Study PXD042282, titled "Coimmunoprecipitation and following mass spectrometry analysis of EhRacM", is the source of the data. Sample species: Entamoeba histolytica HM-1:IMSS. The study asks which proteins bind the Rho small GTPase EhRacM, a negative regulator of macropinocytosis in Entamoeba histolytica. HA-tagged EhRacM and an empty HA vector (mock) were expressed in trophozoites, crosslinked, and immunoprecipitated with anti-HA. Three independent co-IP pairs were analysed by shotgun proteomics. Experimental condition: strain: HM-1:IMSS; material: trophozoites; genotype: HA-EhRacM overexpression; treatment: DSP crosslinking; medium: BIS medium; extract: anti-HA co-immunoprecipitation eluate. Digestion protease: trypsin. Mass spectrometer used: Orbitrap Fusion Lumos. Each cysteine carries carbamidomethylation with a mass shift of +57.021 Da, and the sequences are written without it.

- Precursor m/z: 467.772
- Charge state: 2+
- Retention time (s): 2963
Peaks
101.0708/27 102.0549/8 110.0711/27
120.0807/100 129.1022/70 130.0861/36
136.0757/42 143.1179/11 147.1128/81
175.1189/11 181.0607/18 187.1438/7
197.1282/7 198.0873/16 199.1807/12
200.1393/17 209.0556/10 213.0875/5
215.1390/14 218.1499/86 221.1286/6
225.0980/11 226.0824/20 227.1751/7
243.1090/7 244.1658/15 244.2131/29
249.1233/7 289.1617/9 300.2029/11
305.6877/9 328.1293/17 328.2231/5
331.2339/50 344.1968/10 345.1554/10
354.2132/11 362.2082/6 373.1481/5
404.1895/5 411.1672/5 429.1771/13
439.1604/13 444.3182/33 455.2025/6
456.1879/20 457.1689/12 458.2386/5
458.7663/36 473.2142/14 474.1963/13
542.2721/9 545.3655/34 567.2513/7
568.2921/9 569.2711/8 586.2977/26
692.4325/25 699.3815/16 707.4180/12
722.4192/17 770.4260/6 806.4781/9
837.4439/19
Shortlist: {"QNFTIIAK": 0.99}
Molecular formula: C43H71N11O12
Theoretical neutral mass: 933.5284 Da
Bond coverage: 7 of 7
Species: Entamoeba histolytica
Fragment matches: 147.11 y1 | 218.15 y2 | 331.23 y3 | 444.32 y4 | 545.37 y5 | 692.43 y6 | 806.48 y7 | 243.11 b2 | 129.10 y1-H2O | 130.09 y1-NH3 | 200.14 y2-H2O | 225.10 b2-H2O | 226.08 b2-NH3 | 373.15 b3-NH3 | 473.21 b4-H2O | 474.20 b4-NH3 | 586.30 b5-H2O | 699.38 b6-H2O | 770.43 b7-H2O | 101.07 a1 | 458.77 parent-H2O²⁺ | 187.14 internal TI-CO | 197.13 internal TI-H2O | 199.18 internal II-CO | 215.14 internal TI | 221.13 internal FT-CO | 227.18 internal II | 249.12 internal FT | 328.22 internal TII | 344.20 internal FTI-H2O | 362.21 internal FTI | 120.08 immonium F